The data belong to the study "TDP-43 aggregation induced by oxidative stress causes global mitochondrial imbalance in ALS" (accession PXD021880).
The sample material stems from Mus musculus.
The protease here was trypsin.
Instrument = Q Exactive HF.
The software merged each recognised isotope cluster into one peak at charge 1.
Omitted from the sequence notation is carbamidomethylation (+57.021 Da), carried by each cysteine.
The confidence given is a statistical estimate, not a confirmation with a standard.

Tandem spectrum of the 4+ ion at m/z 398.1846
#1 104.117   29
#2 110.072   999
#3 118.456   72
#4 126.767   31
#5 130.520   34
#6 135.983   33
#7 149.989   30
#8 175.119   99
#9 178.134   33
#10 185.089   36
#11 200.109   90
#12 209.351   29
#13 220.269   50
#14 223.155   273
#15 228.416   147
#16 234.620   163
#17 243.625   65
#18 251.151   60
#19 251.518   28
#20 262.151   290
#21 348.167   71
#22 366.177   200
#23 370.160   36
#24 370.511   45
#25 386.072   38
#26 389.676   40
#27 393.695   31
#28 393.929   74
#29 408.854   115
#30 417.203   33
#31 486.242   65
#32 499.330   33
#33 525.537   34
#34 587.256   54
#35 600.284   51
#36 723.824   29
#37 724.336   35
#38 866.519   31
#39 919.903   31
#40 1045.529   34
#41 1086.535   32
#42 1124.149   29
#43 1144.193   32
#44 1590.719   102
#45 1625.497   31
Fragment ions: 175.119 -> y1 +R, 262.151 -> y2 +S, 200.109 -> y3++ +H, 486.242 -> y4 +S, 243.625 -> y4++, 600.284 -> y5 +N, 370.511 -> y9+++, 408.854 -> y10+++ +D, 251.151 -> b2 +HI, 366.177 -> b3 +D, 724.336 -> b6 +DRS, 234.620 -> y4-H2O++, 348.167 -> b3-H2O, 587.256 -> b10-H2O++, 223.155 -> a2, 393.929 -> precursor-NH3++++, 110.072 -> immonium H
Putative peptide: HIDDRSHENSHSR
Conf.: 99%
Alternatives: nothing close
PTMs: none | Elemental formula: C62H96N26O24 | Calculated monoisotopic mass: 1588.7091 Da | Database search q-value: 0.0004 | Measured neutral mass: 1588.709 Da | Order taken from the database: H1-I2, R5-S6, H7-E8